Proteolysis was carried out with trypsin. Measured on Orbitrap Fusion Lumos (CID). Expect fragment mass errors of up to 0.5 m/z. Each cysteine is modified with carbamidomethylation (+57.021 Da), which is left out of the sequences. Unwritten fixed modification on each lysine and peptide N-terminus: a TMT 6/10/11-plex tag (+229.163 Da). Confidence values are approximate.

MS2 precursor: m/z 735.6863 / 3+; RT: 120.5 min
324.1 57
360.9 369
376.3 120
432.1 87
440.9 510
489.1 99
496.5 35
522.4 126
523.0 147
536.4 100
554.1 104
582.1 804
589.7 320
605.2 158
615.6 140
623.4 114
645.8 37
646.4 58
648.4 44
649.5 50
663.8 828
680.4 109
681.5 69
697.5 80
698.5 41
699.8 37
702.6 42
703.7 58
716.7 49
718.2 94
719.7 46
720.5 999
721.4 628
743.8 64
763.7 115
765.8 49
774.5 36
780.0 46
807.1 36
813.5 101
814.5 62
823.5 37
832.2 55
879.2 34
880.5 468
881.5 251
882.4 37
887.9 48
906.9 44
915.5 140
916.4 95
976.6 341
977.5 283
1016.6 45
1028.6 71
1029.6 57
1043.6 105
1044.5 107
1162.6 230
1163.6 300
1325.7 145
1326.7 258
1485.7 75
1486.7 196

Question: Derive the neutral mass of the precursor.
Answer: Take the m/z, subtract 1.00728, multiply what remains by 3, and you get 2204.037 Da.

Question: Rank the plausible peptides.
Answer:
* VPEEEYWYCPSCK, probability 0.99

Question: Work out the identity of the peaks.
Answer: y4++ (360.9) | y1 (376.3) | y5++ (440.9) | b6++ (489.1) | y6++ (522.4) | y2 (536.4) | b7++ (582.1) | y7++ (615.6) | y3 (623.4) | b8++ (663.8) | y4 (720.5) | b5 (813.5) | b5 13C (814.5) | y5 (880.5) | y5 13C (881.5) | b12++ (915.5) | b6 (976.6) | y6 (1043.6) | b7 (1162.6) | b8 (1325.7) | b9 (1485.7)

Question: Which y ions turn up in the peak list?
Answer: y1, y2, y3, y4, y5, y6 and y7.

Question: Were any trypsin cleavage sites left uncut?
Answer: It has none.

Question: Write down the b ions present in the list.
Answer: b5, b6, b7, b8, b9 and b12.